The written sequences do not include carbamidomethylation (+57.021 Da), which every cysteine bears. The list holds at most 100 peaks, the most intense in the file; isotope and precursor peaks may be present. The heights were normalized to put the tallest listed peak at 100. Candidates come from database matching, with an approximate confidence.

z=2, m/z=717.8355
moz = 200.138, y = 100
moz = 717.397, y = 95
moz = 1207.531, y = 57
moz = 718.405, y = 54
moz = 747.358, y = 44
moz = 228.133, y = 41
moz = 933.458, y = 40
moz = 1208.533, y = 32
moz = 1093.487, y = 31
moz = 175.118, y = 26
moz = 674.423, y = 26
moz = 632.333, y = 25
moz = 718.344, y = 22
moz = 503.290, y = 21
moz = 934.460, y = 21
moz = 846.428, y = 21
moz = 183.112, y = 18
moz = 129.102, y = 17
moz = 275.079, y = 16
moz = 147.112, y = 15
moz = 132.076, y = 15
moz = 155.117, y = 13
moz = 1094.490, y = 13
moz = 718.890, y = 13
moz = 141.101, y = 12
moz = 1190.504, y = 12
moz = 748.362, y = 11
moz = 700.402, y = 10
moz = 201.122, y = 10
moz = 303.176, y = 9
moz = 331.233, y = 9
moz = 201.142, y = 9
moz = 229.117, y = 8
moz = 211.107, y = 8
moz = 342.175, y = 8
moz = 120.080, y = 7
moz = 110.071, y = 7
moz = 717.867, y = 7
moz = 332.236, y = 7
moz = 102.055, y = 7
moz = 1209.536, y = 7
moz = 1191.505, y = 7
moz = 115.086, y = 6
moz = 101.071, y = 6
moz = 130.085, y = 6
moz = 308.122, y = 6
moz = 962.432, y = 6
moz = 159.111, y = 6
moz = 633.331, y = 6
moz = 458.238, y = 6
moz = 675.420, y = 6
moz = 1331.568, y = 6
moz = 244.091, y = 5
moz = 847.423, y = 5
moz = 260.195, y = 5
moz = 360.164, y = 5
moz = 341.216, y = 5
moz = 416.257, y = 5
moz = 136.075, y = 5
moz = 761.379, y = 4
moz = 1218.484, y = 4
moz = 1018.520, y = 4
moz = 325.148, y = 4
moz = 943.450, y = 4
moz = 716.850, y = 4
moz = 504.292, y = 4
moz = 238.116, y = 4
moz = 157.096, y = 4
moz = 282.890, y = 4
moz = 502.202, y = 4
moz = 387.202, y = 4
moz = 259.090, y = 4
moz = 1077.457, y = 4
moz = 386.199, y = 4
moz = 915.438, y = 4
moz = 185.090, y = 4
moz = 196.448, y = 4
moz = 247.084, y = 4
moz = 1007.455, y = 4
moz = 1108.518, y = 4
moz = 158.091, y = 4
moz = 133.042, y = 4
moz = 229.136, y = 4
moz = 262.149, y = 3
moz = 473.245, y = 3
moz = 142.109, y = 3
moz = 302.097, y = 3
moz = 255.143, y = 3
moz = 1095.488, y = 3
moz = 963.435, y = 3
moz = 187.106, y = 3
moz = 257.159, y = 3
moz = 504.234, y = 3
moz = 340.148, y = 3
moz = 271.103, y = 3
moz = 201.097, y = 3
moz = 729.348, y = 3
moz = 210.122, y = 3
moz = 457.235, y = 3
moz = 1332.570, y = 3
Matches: {"NINCSVDESLQR": 0.99}
Modified residues: only the fixed ones
Chemical formula: C56H95N19O23S
Precursor mass error: -0.3 ppm
Explained intensity: 56%
From protein: hydroxymethylglutaryl-CoA lyase (HMGCL, A0A671W7H6)
Location: 150-161
Organism: Sparus aurata
Labelled peaks: 175.118: y1, 303.176: y2, 416.257: y3, 503.290: y4, 632.333: y5, 747.358: y6, 846.428: y7, 933.458: y8, 1093.487: y9, 1207.531: y10, 228.133: b2, 342.175: b3, 502.202: b4, 158.091: y1-NH3, 729.348: y6-H2O, 1190.504: y10-NH3, 210.122: b2-H2O, 211.107: b2-NH3, 325.148: b3-NH3, 200.138: a2, 159.111: internal SV-CO, 183.112: internal SL-H2O, 187.106: internal SV, 201.122: internal SL, 247.084: internal NC-CO, 275.079: internal NC, 101.071: imm(Q), 102.055: imm(E), 133.042: imm(C(cam)), 201.142: a2 isotope, 229.136: b2 isotope, 504.292: y4 isotope, 633.331: y5 isotope, 748.362: y6 isotope, 934.460: y8 isotope, 1094.490: y9 isotope, 1095.488: y9 2nd isotope, 1191.505: y10-NH3 isotope, 1208.533: y10 isotope, 1209.536: y10 2nd isotope

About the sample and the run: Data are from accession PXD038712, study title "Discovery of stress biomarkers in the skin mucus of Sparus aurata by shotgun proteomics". The sample was sourced from Sparus aurata. Experimental condition: material: skin mucus; treatment: hypoxia. For digestion, trypsin was used. Instrument | Q Exactive.